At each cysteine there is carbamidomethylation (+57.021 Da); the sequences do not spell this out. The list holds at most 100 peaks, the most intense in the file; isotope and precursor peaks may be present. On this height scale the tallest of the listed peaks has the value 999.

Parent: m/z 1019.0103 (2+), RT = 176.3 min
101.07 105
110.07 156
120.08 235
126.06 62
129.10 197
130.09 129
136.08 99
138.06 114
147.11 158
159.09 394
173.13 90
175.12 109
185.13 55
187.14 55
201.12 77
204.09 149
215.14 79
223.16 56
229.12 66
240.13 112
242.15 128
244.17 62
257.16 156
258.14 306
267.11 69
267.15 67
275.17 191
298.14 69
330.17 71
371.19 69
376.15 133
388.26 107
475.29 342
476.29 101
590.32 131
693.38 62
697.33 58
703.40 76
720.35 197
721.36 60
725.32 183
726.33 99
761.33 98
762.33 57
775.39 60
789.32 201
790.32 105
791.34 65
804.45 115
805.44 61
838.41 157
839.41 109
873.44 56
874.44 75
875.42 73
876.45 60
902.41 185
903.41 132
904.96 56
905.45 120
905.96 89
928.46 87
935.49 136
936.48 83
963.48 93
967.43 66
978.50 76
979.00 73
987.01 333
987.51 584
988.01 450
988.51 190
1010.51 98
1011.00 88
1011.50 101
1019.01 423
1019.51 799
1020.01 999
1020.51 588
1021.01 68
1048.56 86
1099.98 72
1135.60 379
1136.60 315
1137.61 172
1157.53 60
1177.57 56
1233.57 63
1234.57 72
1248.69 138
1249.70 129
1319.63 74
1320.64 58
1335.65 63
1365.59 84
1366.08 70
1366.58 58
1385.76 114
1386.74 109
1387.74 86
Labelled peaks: 147.11 y1 +K, 275.17 y2 +Q, 388.26 y3 +L, 475.29 y4 +S, 590.32 y5 +D, 703.40 y6 +L, 804.45 y7 +T, 935.49 y8 +M, 1048.56 y9 +L, 1135.60 y10 +S, 1248.69 y11 +I, 1385.76 y12 +H, 693.38 y12^2, 904.96 y15^2 +M[Oxidation]FE, 229.12 b2 +LD, 376.15 b3 +M[Oxidation], 789.32 b6 +FEH, 902.41 b7 +I, 1233.57 b10 +SLM, 129.10 y1-H2O, 130.09 y1-NH3, 257.16 y2-H2O, 258.14 y2-NH3, 725.32 b6-CH4SO, 838.41 b7-CH4SO, 201.12 a2, 761.33 a6, 987.01 prec-CH4SO^2, 1010.51 prec-NH3^2, 1019.01 prec^2, 330.17 int. TLD, 101.07 imm Q, 110.07 imm H, 120.08 imm F, 476.29 y4+i, 726.33 b6-CH4SO+i, 762.33 a6+i, 790.32 b6+i, 839.41 b7-CH4SO+i, 903.41 b7+i, 987.51 prec-CH4SO^2+i, 988.01 prec-CH4SO^2+2i, 988.51 prec-CH4SO^2+3i, 1011.00 prec-NH3^2+i, 1011.50 prec-NH3^2+2i, 1019.51 prec^2+i, 1020.01 prec^2+2i, 1020.51 prec^2+3i, 1136.60 y10+i, 1137.61 y10+2i, 1234.57 b10+i, 1249.70 y11+i
Top candidate: LDM[Oxidation]FEHISLMTLDSLQK (99%)
Modified residues: oxidation on M3 | Calculated mass: 2035.9959 Da | Precursor error: +5.0 ppm | Explained intensity: 72% | Backbone bonds with an ion: 14 of 16 | Order not shown by the fragments: L1-D2, F4-E5

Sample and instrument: Sample species: Homo sapiens. Conditions of this sample: method: Q Exactive, LC-MS/MS. The spectra were recorded with HCD fragmentation.